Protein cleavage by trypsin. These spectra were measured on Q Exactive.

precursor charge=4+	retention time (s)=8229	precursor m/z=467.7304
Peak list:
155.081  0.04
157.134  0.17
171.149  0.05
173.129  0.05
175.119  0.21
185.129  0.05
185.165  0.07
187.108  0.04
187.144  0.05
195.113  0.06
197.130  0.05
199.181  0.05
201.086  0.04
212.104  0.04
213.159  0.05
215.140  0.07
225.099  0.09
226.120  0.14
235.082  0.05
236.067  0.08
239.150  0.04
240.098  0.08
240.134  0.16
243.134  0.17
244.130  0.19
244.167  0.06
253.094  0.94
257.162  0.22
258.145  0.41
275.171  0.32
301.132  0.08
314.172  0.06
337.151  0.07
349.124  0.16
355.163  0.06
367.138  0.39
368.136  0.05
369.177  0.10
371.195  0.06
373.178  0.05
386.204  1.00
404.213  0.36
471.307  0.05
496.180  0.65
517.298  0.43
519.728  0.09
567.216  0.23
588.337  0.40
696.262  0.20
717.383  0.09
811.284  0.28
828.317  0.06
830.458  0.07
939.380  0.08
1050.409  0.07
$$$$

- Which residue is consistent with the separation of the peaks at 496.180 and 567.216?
  A residue mass of 71.037, that of alanine (A), matches the observed gap of 71.036.

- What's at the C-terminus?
  Lysine, i.e. K.

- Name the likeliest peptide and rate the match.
  DHNEAEDKVIEALEQK
Confidence: 99%

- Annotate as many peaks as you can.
  386.204 [y3-H2O+], 253.094 [b2+], 496.180 [b4+], 517.298 [y4+], 258.145 [y2-NH3+], 588.337 [y5+], 367.138 [b3+], 404.213 [y3+], 275.171 [y2+], 811.284 [b7+], 567.216 [b5+], 257.162 [y2-H2O+], 696.262 [b6+], 244.130 [internal DK], 243.134 [internal IE], 157.134 [internal AL-CO], 349.124 [b3-H2O+], 519.728 [b9++], 225.099 [a2+], 717.383 [y6+], 939.380 [b8+], 185.165 [internal VI-CO], 830.458 [y7+], 215.140 [internal IE-CO], 314.172 [internal IEA], 371.195 [internal LEQ], 185.129 [internal AL], 213.159 [internal VI], 235.082 [b2-H2O+], 201.086 [internal EA]

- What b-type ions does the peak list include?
  b2, b3, b4, b5, b6, b7, b8 and b9.